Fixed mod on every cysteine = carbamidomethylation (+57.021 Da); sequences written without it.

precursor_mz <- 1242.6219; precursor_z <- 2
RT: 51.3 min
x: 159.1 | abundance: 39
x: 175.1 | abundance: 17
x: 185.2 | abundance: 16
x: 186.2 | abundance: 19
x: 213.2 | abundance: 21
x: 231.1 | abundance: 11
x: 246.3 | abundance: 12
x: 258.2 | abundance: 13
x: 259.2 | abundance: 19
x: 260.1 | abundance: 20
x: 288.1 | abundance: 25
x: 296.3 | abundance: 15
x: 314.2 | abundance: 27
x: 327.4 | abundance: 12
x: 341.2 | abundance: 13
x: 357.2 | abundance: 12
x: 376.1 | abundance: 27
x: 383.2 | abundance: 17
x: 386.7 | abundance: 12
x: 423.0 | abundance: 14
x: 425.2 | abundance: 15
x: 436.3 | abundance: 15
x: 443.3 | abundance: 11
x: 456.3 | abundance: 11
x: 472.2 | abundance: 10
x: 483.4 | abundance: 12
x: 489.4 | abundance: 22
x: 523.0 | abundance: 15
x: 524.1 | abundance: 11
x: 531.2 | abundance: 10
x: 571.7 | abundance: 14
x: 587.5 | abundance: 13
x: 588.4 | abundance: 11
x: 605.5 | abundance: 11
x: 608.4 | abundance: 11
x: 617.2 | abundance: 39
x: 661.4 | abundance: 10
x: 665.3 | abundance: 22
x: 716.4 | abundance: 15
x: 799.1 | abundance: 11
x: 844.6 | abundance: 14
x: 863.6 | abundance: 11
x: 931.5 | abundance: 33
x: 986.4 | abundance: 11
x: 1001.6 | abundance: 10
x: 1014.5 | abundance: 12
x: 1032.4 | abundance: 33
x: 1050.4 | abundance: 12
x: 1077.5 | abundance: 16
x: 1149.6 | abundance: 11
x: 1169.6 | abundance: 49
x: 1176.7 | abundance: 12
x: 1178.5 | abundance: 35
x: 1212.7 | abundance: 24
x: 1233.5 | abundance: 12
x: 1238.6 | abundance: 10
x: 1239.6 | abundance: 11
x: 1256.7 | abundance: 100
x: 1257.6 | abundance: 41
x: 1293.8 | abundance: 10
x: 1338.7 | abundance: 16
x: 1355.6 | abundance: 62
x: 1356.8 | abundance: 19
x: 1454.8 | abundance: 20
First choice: VLTWSGQEEVVSHTSQVQLSNR
Confidence: near certain
Alternative assignments: nothing close
Formula: C106H170N32O37 | Precursor mass error: -4.5 ppm | Explained intensity: 53% | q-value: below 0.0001 | Species: Homo sapiens | Precursor neutral mass: 2483.229 Da | Order not fixed by the main ion series: V1-L2, W4-E9, S20-N21
Annotated peaks: 159.1 imm W | 175.1 y_1 | 185.2 a_2 | 213.2 b_2 | 296.3 b_3-H2O | 314.2 b_3 | 376.1 y_3 | 472.2 y_4-NH3 or a_4 | 489.4 y_4 | 617.2 y_5 | 716.4 y_6 | 844.6 y_7 | 931.5 y_8 | 1014.5 y_9-H2O | 1032.4 y_9 | 1169.6 y_10 | 1233.5 precursor-H2O²⁺ | 1239.6 y_11-NH3 | 1256.7 y_11 | 1257.6 y_11 isotope | 1355.6 y_12 | 1356.8 y_12 isotope | 1454.8 y_13

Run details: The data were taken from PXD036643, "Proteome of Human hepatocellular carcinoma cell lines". The origin of the sample is Homo sapiens. Conditions of this sample: run type: fraction series; strain: HCCLM3; material: cultured cells; health: hepatocellular carcinoma; medium: DMEM with 10% fetal bovine serum; extract: whole-cell lysate tryptic peptides, high-pH reversed-phase fractionated; fraction: 5. Enzyme used for proteolysis: trypsin. MS instrument: Q Exactive HF | fragmentation: HCD. Expect fragment mass errors of up to 0.5 m/z.